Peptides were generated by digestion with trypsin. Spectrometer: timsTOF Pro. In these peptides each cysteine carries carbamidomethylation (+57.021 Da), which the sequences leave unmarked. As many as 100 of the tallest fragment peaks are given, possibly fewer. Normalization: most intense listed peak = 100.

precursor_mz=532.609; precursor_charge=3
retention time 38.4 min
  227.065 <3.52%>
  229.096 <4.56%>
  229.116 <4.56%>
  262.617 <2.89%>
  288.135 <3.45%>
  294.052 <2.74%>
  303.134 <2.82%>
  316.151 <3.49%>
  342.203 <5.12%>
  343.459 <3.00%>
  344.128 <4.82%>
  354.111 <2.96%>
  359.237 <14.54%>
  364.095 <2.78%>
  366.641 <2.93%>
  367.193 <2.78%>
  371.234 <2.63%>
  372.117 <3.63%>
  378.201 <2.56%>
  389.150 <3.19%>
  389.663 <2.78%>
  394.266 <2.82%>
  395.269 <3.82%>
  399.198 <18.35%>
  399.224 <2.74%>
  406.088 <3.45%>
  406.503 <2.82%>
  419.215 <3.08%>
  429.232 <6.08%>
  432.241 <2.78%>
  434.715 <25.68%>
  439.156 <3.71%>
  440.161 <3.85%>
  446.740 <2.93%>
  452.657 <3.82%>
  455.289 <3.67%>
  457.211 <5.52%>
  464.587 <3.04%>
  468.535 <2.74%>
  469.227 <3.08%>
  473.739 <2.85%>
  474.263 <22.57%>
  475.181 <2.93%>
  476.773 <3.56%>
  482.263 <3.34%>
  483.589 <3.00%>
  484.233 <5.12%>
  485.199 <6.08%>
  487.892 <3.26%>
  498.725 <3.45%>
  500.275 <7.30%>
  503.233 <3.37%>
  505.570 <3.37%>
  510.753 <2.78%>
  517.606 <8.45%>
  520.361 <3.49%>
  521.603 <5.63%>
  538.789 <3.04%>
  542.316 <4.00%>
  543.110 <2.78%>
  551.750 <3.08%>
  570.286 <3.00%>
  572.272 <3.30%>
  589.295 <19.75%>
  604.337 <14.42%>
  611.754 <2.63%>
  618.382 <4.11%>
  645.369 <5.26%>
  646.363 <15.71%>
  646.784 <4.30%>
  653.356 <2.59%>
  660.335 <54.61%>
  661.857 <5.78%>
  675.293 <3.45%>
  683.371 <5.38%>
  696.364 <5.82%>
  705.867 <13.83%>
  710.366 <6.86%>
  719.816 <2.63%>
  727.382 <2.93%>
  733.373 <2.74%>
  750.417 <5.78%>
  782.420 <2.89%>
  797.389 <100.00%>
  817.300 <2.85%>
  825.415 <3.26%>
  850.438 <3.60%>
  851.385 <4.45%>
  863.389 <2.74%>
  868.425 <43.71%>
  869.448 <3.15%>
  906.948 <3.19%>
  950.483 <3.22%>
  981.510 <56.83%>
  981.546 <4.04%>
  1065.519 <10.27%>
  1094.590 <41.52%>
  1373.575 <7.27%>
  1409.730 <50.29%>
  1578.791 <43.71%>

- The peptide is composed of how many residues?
  A total of 14 residues.

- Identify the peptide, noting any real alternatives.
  {"WSDLILAHADDLAR": "99%"}

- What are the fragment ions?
  y3	359.237
y4	474.263
y5	589.295
y6	660.335
y7	797.389
y7++	399.198
y8	868.425
y8++	434.715
y9	981.510
y10	1094.590
y11++	604.337
y12++	661.857
y13	1409.730
b3	389.150
y5-NH3	572.272
y8-NH3	851.385
y10-H2O++	538.789
y13-H2O++	696.364
int DL	229.116
int SDL	316.151
int DLI	342.203
int SDLI	429.232
int HADD	439.156

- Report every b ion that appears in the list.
  b3.

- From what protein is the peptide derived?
  Succinic semialdehyde dehydrogenase (CCNA_03242, A0A0H3CEE2), residues 78 to 91.